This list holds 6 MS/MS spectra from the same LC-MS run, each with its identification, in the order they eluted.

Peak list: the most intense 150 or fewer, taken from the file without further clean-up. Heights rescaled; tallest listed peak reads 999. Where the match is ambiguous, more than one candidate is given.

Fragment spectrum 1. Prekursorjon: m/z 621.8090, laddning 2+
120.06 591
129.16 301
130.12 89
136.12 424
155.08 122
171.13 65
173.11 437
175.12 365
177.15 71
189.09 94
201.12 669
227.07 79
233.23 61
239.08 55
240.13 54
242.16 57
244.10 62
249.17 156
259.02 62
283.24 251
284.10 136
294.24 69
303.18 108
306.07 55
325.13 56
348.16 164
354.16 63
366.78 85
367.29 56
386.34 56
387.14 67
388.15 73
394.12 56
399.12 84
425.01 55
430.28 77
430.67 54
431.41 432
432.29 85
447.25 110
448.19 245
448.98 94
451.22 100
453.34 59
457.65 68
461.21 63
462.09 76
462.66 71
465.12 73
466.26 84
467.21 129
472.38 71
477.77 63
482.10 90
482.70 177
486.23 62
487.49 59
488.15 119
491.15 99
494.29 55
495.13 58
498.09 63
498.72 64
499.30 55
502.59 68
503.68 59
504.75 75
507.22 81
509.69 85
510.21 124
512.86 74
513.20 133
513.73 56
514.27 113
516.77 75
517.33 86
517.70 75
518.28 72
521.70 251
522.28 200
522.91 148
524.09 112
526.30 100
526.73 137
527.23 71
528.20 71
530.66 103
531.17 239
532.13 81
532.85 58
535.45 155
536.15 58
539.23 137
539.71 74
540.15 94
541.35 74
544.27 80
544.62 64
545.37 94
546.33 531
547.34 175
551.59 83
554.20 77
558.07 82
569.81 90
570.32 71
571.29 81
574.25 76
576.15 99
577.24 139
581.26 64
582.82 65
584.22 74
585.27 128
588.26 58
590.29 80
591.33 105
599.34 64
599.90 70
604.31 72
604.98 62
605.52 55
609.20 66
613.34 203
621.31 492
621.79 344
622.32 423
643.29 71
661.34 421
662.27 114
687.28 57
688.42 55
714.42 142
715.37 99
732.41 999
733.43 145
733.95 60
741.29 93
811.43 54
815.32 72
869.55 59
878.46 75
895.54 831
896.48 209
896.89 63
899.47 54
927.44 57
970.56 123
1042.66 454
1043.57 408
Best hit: AEFYADDKKR (99%)
Peak identities:
- 120.06: immonium F
- 136.12: immonium Y
- 173.11: a2
- 175.12: y1
- 201.12: b2
- 303.18: y2
- 348.16: b3
- 366.78: y6++
- 431.41: y3
- 432.29: y3 M+1
- 546.33: y4
- 547.34: y4 M+1
- 661.34: y5
- 662.27: y5 M+1
- 714.42: y6-H2O
- 732.41: y6
- 733.43: y6 M+1
- 878.46: y7-NH3
- 895.54: y7
- 896.48: y7 M+1
- 1042.66: y8

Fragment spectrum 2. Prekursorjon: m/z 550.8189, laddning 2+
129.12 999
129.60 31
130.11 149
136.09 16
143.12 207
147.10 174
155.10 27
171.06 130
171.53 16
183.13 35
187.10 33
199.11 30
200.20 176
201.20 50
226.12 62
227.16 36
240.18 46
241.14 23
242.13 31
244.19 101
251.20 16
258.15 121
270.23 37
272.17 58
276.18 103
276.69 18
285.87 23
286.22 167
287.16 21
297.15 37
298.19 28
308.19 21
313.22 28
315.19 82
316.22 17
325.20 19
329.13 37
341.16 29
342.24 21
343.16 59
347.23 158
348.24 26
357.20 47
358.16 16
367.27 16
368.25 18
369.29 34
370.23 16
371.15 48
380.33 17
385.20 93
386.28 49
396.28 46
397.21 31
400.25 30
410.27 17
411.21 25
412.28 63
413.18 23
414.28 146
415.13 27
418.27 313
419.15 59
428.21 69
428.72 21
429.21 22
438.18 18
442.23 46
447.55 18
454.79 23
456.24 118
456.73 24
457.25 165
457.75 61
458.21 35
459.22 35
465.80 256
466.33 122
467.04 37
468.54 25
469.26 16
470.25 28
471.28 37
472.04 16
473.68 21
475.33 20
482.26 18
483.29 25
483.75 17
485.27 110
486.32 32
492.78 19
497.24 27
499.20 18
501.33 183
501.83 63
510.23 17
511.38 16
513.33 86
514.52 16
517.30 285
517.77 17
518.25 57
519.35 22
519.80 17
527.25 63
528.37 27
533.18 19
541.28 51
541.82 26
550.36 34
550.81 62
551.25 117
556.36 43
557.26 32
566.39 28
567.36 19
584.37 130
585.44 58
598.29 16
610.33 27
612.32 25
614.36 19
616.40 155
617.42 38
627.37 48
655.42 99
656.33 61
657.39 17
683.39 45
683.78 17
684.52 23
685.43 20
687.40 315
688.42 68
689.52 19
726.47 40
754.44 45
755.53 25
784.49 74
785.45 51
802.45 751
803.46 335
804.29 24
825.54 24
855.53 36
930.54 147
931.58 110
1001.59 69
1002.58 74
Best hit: VAKDAVVAAEK (99%)
Peak identities:
- 129.12: y1-H2O
- 143.12: a2
- 147.10: y1
- 171.06: b2
- 258.15: y2-H2O
- 276.18: y2
- 347.23: y3
- 396.28: b4-H2O
- 400.25: y4-H2O
- 414.28: b4
- 415.13: b4 M+1
- 418.27: y4
- 419.15: y4 M+1
- 465.80: y9++
- 485.27: b5
- 486.32: b5 M+1
- 501.33: y10++
- 517.30: y5
- 566.39: b6-H2O
- 584.37: b6
- 585.44: b6 M+1
- 616.40: y6
- 617.42: y6 M+1
- 655.42: a7
- 683.39: b7
- 687.40: y7
- 688.42: y7 M+1
- 754.44: b8
- 755.53: b8 M+1
- 802.45: y8
- 803.46: y8 M+1
- 825.54: b9
- 930.54: y9
- 931.58: y9 M+1
- 1001.59: y10

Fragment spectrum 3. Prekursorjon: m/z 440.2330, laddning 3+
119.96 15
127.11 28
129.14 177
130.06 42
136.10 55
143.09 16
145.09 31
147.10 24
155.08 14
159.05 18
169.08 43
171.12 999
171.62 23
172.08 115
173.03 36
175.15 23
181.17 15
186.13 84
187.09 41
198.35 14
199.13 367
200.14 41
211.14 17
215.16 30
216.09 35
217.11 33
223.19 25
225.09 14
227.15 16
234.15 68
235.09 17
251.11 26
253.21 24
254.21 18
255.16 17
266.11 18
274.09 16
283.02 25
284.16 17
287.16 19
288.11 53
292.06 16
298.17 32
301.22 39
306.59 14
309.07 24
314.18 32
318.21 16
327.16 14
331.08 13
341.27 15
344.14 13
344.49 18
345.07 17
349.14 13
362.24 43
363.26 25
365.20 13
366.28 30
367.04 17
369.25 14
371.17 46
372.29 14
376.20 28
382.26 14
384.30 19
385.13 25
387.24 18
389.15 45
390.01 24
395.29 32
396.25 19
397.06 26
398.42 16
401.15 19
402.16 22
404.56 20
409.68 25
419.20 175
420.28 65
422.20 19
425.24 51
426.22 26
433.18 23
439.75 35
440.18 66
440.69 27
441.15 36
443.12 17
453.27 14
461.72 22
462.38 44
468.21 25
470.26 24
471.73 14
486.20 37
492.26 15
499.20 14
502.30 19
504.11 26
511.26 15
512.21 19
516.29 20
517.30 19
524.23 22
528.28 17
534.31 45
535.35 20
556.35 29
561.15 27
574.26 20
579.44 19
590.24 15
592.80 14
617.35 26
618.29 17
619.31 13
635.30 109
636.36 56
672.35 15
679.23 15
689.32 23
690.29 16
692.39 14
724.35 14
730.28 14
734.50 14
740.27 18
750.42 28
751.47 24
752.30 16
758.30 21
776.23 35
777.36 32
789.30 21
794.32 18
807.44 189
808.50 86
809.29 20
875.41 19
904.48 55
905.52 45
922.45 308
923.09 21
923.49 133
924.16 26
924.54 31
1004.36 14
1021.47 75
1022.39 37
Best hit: VVVVDGDTDGKSK (99%)
Peak identities:
- 129.14: y1-H2O
- 147.10: y1
- 171.12: a2
- 199.13: b2
- 216.09: y2-H2O
- 234.15: y2
- 298.17: b3
- 362.24: y3
- 419.20: y4
- 420.28: y4 M+1
- 461.72: y9++
- 516.29: y5-H2O
- 534.31: y5
- 535.35: y5 M+1
- 635.30: y6
- 636.36: y6 M+1
- 750.42: y7
- 807.44: y8
- 808.50: y8 M+1
- 922.45: y9
- 1021.47: y10
- 1022.39: y10 M+1

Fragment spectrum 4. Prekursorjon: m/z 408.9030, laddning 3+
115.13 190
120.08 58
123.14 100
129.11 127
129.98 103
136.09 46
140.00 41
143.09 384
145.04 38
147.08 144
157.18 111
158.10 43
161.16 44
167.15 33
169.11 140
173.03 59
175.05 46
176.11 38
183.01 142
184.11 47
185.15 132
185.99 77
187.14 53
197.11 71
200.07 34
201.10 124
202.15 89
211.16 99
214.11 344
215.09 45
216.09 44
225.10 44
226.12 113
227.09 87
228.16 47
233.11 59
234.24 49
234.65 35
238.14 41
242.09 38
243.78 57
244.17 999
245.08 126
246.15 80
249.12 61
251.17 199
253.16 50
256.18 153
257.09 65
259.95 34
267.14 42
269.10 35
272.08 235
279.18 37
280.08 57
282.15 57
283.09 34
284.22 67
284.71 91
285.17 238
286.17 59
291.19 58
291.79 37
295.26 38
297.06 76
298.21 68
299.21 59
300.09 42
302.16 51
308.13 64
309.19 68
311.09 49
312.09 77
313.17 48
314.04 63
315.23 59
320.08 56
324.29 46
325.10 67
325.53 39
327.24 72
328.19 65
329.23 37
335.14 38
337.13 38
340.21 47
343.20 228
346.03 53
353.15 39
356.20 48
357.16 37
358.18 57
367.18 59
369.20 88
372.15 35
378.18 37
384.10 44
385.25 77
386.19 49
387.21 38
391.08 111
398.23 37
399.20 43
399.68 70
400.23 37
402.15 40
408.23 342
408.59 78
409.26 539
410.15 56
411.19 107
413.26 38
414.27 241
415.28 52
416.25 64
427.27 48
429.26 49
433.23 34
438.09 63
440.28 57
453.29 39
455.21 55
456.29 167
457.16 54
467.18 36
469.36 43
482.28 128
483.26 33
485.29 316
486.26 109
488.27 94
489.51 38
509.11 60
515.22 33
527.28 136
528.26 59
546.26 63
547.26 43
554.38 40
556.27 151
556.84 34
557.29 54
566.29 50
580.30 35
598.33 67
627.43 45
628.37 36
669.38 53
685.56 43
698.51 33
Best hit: LAAEAAAAAAAVPK (99%)
Peak identities:
- 129.11: y1-H2O
- 147.08: y1
- 157.18: a2
- 185.15: b2
- 226.12: y2-H2O
- 244.17: y2
- 256.18: b3
- 343.20: y3
- 414.27: y4
- 415.28: y4 M+1
- 456.29: b5
- 457.16: b5 M+1
- 482.28: b12-H2O++
- 485.29: y5
- 486.26: y5 M+1
- 527.28: b6
- 528.26: b6 M+1
- 556.27: y6 or y13++
- 598.33: b7
- 669.38: b8

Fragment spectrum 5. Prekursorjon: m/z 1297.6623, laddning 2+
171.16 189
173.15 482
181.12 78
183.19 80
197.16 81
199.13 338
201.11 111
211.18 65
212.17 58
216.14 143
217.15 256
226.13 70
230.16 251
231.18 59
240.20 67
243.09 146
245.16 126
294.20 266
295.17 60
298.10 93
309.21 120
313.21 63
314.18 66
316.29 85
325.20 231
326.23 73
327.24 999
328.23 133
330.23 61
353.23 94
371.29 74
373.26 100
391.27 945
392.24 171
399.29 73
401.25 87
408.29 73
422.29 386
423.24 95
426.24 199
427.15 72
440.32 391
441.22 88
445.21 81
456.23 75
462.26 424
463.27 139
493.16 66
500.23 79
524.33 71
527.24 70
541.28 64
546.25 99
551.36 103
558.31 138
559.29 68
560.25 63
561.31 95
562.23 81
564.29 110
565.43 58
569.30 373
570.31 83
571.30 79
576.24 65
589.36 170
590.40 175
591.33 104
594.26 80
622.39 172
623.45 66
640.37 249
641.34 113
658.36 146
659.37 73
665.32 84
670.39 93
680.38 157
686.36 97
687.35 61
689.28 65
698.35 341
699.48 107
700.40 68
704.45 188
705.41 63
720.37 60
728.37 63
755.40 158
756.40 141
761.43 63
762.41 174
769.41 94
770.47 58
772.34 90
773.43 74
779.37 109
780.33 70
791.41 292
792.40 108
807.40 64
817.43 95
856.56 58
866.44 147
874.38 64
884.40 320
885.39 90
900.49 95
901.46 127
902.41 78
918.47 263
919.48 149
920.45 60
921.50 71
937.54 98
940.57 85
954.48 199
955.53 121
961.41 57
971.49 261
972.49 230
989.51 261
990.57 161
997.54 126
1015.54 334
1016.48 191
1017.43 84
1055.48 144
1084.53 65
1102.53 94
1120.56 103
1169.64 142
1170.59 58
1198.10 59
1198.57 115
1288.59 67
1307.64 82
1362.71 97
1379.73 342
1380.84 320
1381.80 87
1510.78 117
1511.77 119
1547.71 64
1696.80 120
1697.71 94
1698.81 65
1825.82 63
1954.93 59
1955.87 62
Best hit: TVPTKLEEGEMPLNTYSNKAPFK (99%)
Peak identities:
- 173.15: a2
- 183.19: b2-H2O
- 201.11: b2
- 294.20: y2
- 298.10: b3
- 371.29: a4
- 373.26: y3-H2O
- 391.27: y3
- 392.24: y3 M+1
- 399.29: b4
- 445.21: y4-NH3
- 462.26: y4
- 463.27: y4 M+1
- 527.24: b5
- 590.40: y5
- 622.39: b6-H2O
- 640.37: b6
- 641.34: b6 M+1
- 686.36: y6-H2O
- 704.45: y6
- 705.41: y6 M+1
- 769.41: b7
- 770.47: b7 M+1
- 791.41: y7
- 792.40: y7 M+1
- 937.54: b9-H2O or y8-NH3
- 954.48: y8
- 955.53: b9
- 1055.48: y9
- 1084.53: b10
- 1169.64: y10
- 1170.59: y10 M+1
- 1198.57: b11-NH3
- 1362.71: y12-NH3
- 1379.73: y12
- 1380.84: y12 M+1
- 1510.78: y13
- 1511.77: a14
- 1696.80: y15
- 1697.71: y15 M+1
- 1825.82: y16
- 1954.93: y17
- 1955.87: y17 M+1

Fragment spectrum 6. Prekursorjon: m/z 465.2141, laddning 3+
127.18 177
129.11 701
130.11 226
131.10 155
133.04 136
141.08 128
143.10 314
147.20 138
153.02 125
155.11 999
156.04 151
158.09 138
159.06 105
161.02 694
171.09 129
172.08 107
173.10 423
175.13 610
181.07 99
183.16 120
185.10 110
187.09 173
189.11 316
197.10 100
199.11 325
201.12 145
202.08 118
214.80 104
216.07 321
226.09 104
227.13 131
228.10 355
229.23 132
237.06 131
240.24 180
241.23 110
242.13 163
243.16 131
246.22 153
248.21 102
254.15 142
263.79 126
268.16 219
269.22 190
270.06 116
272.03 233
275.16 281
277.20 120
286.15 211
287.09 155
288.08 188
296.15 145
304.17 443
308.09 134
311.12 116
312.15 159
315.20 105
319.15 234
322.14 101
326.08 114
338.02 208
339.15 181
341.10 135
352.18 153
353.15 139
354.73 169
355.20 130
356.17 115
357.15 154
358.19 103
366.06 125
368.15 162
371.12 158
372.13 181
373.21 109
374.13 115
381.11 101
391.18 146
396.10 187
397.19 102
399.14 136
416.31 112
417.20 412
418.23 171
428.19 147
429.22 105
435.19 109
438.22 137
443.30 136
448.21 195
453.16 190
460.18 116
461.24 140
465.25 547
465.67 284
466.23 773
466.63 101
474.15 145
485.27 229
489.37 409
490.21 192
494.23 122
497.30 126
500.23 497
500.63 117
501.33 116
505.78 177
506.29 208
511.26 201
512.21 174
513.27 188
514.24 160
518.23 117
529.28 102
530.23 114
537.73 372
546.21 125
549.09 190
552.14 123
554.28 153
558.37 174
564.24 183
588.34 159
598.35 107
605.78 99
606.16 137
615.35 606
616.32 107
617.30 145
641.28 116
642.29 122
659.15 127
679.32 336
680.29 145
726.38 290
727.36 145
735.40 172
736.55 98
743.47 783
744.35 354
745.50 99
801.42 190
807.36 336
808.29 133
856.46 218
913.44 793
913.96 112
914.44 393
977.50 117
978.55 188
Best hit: GMMPGIQDM[+15.9949]LER (99%)
Peak identities:
- 161.02: a2
- 171.09: b2-H2O
- 175.13: y1
- 189.11: b2
- 304.17: y2
- 417.20: b4 or y3
- 474.15: b5
- 489.37: y8++ or b9++
- 537.73: y9++
- 564.24: y4
- 679.32: y5
- 680.29: y5 M+1
- 807.36: y6
- 808.29: y6 M+1
- 977.50: y8

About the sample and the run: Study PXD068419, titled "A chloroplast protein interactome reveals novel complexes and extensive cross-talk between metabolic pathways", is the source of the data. Organism: Chlamydomonas reinhardtii. Sample details: material: cells; genotype: expressing Venus-3xFLAG-tagged chloroplast protein; treatment: anti-FLAG affinity purification; medium: TP medium, air bubbling, 150 umol photons m-2 s-1 light; extract: FLAG pull-down eluate, in-gel tryptic digest. The protein sample was treated with trypsin for digestion. Instrument = Orbitrap Fusion Lumos. Fragments were measured at unit resolution, so match them within 0.5 m/z.